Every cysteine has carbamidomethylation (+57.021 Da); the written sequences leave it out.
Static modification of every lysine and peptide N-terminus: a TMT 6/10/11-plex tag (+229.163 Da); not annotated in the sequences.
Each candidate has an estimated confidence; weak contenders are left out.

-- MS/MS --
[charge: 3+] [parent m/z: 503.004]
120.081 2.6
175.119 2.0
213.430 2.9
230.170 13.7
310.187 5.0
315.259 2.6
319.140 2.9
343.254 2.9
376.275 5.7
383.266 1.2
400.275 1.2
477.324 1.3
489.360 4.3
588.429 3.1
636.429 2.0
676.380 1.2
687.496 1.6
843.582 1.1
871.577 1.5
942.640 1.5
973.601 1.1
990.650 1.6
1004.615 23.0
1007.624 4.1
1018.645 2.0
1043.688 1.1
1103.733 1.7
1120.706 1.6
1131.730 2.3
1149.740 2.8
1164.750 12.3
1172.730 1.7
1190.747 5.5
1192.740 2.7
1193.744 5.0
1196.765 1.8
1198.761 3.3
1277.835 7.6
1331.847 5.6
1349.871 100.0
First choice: IGNKFLK, 99%
Calculated mass: 1505.9902 Da; Share of listed intensity explained: 23%; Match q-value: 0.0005; Source protein: UDP-glucose 6-dehydrogenase (UGDH, O60701); Position in protein: 261-267; Measured neutral mass: 1505.990 Da; Order taken from the database: N3-K4
Fragment matches:
120.081: imm. F
230.170: intact tag
315.259: a1
343.254: b1
376.275: y1
400.275: b2
489.360: y2
636.429: y3
843.582: a4
871.577: b4
990.650: a5
1018.645: b5
1103.733: a6
1131.730: b6
1164.750: y6

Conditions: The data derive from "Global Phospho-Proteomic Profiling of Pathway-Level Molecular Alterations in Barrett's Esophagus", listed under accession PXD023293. The origin of the sample is Homo sapiens. Experimental condition: material: esophageal biopsy; multiplexed: Barrett's esophagus, paired adjacent normal and non-Barrett's control biopsies. Proteins were digested with trypsin. The data come from Q Exactive HF-X. Peaks come from MaxQuant's processed lists, in which most multiply charged fragments are given as 1+.